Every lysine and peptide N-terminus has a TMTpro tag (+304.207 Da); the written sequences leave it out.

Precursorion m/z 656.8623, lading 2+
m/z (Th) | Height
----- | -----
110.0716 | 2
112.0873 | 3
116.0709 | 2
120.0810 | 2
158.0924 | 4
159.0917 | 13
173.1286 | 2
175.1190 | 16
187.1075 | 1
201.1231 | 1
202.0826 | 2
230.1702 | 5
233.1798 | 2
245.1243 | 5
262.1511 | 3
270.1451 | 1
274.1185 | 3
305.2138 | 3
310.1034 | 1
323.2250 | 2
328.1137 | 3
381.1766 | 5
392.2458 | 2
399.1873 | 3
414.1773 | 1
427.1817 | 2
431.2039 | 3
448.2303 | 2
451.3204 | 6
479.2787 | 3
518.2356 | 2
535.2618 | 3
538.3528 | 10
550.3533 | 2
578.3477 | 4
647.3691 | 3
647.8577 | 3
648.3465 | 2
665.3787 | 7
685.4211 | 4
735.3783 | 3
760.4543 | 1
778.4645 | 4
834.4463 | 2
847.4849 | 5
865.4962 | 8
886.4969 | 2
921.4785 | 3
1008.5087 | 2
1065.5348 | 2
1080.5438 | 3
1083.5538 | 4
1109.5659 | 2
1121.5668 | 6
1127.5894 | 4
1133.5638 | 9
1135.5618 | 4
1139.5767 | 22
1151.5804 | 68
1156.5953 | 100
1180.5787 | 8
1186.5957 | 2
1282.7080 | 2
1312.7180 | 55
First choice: SSVSLSWSR
Conf.: 0.99
PTMs: only the fixed ones | Mass error: -0.5 ppm | Backbone bonds with an ion: 8 of 8 | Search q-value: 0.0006 | Residues the ladder does not order: none
Peaks accounted for:
175.1190,y1
262.1511,y2
448.2303,y3
535.2618,y4
648.3465,y5
735.3783,y6
834.4463,y7
921.4785,y8
392.2458,b1
479.2787,b2
578.3477,b3
665.3787,b4
778.4645,b5
865.4962,b6
158.0924,y1-NH3
245.1243,y2-NH3
431.2039,y3-NH3
518.2356,y4-NH3
647.3691,b4-H2O
760.4543,b5-H2O
847.4849,b6-H2O
550.3533,a3
647.8577,precursor-H2O++
1312.7180,precursor
112.0873,Imm-R-NH3
159.0917,Imm-W
305.2138,intact tag

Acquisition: The sample derives from Homo sapiens. The protease here was trypsin. The experiment used Q Exactive HF-X as its mass spectrometer. Charge deconvolution was applied to those fragments whose charge was readable.